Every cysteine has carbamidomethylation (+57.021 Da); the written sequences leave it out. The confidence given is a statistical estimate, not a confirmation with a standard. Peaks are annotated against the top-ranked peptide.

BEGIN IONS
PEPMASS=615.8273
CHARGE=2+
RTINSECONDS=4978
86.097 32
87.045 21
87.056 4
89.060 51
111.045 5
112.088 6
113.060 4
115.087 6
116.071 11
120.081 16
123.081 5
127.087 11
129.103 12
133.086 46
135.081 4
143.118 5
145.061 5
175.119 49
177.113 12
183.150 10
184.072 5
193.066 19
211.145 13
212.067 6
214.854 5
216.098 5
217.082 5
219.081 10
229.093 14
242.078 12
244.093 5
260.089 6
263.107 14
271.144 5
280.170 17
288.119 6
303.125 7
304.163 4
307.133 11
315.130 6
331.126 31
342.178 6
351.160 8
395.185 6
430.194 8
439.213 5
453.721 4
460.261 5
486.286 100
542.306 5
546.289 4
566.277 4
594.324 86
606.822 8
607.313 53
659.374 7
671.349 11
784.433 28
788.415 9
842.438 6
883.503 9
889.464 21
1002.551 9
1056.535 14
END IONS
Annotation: y1+ +R at 175.119; y2+ +E at 304.163; y8++ at 486.286; b1+ +(+43.01)-T at 145.061; b2+ +D at 260.089; b3+ +A at 331.126; b4+ +V at 430.194; b9+ at 1056.535; y4-NH3+ at 542.306; y5-NH3+ at 671.349; y6-NH3+ at 784.433; y7-NH3+ at 883.503; b2-H2O+ at 242.078; precursor-H2O++ at 606.822; precursor-NH3++ at 607.313; immonium L/I at 86.097; immonium R-NH3 at 112.088
Best hit: (+43.01)-TDAVLERVER
Probability correct: 0.85
Alternatives: anything else, probability 0.15
Error: +2.9 ppm; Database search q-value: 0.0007; Protein match: Multidrug efflux system protein (acrB, A0A0S4KMK0); Location: 584-593; Residues whose order the peaks leave open: L5-V8

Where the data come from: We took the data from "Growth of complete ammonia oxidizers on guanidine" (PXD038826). Sample origin: Candidatus Nitrospira inopinata. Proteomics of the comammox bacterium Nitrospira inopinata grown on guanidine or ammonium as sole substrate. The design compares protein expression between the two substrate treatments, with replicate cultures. Protease: trypsin. Tandem mass spectra were obtained on Q Exactive HF by means of HCD fragmentation.